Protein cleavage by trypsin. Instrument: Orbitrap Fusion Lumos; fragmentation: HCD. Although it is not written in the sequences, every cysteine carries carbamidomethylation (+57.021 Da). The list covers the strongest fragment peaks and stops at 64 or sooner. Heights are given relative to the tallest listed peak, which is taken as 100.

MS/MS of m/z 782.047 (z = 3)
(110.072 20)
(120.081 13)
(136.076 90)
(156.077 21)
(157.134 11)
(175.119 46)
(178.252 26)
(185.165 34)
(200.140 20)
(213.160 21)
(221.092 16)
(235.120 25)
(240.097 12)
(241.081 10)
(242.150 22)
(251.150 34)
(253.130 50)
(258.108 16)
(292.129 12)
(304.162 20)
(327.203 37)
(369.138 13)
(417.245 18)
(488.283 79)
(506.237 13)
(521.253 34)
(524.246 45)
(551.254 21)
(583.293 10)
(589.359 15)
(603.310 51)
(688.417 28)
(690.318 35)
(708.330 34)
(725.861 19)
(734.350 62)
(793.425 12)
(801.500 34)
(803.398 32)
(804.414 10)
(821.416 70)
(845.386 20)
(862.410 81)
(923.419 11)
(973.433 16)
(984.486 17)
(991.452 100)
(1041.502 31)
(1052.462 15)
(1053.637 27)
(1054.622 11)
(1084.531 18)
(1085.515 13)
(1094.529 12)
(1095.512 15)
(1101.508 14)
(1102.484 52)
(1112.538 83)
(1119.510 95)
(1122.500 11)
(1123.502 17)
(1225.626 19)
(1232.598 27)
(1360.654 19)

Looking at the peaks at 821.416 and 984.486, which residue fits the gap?
The difference is 163.070, which corresponds to tyrosine (Y), residue mass 163.063.

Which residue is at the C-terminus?
Arginine [R].

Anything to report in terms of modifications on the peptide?
None.

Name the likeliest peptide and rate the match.
1. LHTGDPSLYGAIQEQMDALER: 99%

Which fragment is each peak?
175.119 [y1], 304.162 [y2], 417.245 [y3], 488.283 [y4], 603.310 [y5], 734.350 [y6], 862.410 [y7], 991.452 [y8], 1119.510 [y9], 1232.598 [y10], 1360.654 [y12], 251.150 [b2], 524.246 [b5], 708.330 [b7], 821.416 [b8], 984.486 [b9], 1041.502 [b10], 521.253 [b10 2+], 1112.538 [b11], 1225.626 [b12], 1085.515 [b20 2+], 845.386 [y7-NH3], 973.433 [y8-H2O], 1101.508 [y9-H2O], 1102.484 [y9-NH3], 551.254 [y9-H2O 2+], 506.237 [b5-H2O], 690.318 [b7-H2O], 803.398 [b8-H2O], 1094.529 [b11-H2O], 793.425 [a8], 221.092 [int(YG)], 240.097 [int(QE-H2O)], 242.150 [int(IQ)], 258.108 [int(QE)], 292.129 [int(YGA)], 110.072 [imm(H)], 136.076 [imm(Y)]

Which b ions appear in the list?
b2, b5, b7, b8, b9, b10, b11, b12 and b20.

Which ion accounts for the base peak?
The identity of the m/z 991.452 peak is y8: the last 8 residues (EQMDALER), charge 1+.